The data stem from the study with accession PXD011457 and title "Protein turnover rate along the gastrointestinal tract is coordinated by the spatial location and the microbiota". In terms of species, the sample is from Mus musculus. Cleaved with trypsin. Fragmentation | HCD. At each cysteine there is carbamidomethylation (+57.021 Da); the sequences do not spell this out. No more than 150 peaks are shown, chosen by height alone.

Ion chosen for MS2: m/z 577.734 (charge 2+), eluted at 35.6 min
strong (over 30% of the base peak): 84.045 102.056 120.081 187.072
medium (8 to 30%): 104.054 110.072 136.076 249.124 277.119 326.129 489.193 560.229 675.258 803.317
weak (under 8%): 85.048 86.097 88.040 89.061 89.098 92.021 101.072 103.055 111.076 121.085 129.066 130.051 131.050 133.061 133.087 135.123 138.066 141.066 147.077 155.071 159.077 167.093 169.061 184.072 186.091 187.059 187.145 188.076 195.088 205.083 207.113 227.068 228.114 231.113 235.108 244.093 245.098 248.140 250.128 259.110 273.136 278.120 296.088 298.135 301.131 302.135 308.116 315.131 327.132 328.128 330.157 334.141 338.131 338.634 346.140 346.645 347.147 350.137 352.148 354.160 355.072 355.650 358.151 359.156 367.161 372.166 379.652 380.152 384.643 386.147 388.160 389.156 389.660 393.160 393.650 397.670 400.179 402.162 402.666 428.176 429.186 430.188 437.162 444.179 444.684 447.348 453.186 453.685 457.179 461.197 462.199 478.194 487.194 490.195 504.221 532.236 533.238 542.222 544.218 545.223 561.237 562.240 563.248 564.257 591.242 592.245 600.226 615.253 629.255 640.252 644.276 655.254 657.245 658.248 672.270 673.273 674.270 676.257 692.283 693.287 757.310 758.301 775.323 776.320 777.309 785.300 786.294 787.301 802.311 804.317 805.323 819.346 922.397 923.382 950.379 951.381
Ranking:
  MGHYADQFEG: 0.99
Modifications: none; Theoretical neutral mass: 1153.4499 Da; Matched intensity: 82%; Backbone bonds with an ion: 6 of 9; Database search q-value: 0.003; Species: Mus musculus; Precursor neutral mass: 1153.453 Da; Peptide ends: one end was not made by the enzyme
What each peak is: 205.083 is y2, 352.148 is y3, 326.129 is b3, 489.193 is b4, 560.229 is b5, 675.258 is b6, 338.131 is b6++, 803.317 is b7, 402.162 is b7++, 950.379 is b8, 187.072 is y2-H2O, 334.141 is y3-H2O, 462.199 is y4-H2O, 308.116 is b3-H2O, 542.222 is b5-H2O, 657.245 is b6-H2O, 785.300 is b7-H2O, 786.294 is b7-NH3, 393.160 is b7-H2O++, 393.650 is b7-NH3++, 298.135 is a3, 461.197 is a4, 532.236 is a5, 775.323 is a7, 167.093 is internal GH-CO, 195.088 is internal GH, 207.113 is internal YA-CO, 235.108 is internal YA, 244.093 is internal DQ, 249.124 is internal FE-CO, 259.110 is internal FE-H2O, 273.136 is internal HY-CO, 277.119 is internal FE, 301.131 is internal HY, 315.131 is internal ADQ, 350.137 is internal YAD, 358.151 is internal GHY, 372.166 is internal HYA, 429.186 is internal GHYA, 478.194 is internal YADQ, 487.194 is internal HYAD, 84.045 is Imm-E-H2O, 88.040 is Imm-D, 101.072 is Imm-Q, 102.056 is Imm-E, 104.054 is Imm-M, 110.072 is Imm-H, 120.081 is Imm-F, 136.076 is Imm-Y, 85.048 is Imm-E-H2O isotope, 111.076 is Imm-H isotope, 121.085 is Imm-F isotope, 188.076 is y2-H2O isotope, 245.098 is internal DQ isotope, 250.128 is internal FE-CO isotope, 278.120 is internal FE isotope, 302.135 is internal HY isotope, 327.132 is b3 isotope, 338.634 is b6++ isotope, 359.156 is internal GHY isotope, 402.666 is b7++ isotope, 430.188 is internal GHYA isotope, 490.195 is b4 isotope, 533.238 is a5 isotope, 561.237 is b5 isotope, 562.240 is b5 2nd isotope, 658.248 is b6-H2O isotope, 676.257 is b6 isotope, 776.320 is a7 isotope, 787.301 is b7-NH3 isotope, 804.317 is b7 isotope, 805.323 is b7 2nd isotope, 951.381 is b8 isotope